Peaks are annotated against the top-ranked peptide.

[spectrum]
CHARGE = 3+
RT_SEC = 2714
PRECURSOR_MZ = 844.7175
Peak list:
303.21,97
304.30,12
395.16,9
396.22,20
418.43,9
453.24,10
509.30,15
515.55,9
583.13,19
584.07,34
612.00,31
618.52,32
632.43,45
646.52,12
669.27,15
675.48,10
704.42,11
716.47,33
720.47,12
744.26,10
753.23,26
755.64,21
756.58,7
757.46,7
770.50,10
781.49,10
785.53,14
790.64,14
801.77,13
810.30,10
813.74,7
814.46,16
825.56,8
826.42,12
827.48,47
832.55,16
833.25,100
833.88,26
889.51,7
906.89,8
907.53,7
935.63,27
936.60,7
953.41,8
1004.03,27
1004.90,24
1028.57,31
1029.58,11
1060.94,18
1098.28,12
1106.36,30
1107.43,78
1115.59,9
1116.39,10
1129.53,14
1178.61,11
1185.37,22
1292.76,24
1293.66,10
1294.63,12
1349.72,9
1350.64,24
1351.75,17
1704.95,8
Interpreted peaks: y3 = 303.21 | b3-H2O = 395.16 | b3-NH3 = 396.22 | y4 = 418.43 | b4-NH3 = 509.30 | y11²⁺ = 612.00 | y6 = 618.52 | y12²⁺ = 669.27 | b12²⁺ or y20³⁺ = 753.23 | y7 = 755.64 | y7 iso1 = 756.58 | y14²⁺ = 770.50 | b13²⁺ = 781.49 | y15²⁺ = 813.74 | b6-NH3 = 832.55 | y17²⁺ = 935.63 | y9-H2O = 953.41 | y18²⁺ = 1004.03 | y10 = 1028.57 | y10 iso1 = 1029.58 | y19²⁺ = 1060.94 | b19²⁺ = 1115.59 | b10-NH3 = 1178.61
Best match: QFHLHWGSSDDH(+57.02)GSEHTVDGVK (prob. 40%); QFHLHWGSSDD(+57.02)HGSEHTVDGVK (prob. 30%)
Localization is not certain.
Precursor neutral mass: 2531.131 Da

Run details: Sample organism: Mus musculus. Recorded for this sample: strain: C57BL/6J; material: soleus muscle; treatment: spaceflight. Proteolytic enzyme: trypsin. The data come from LTQ Orbitrap Elite. MS2 resolution: low (0.5 m/z tolerance).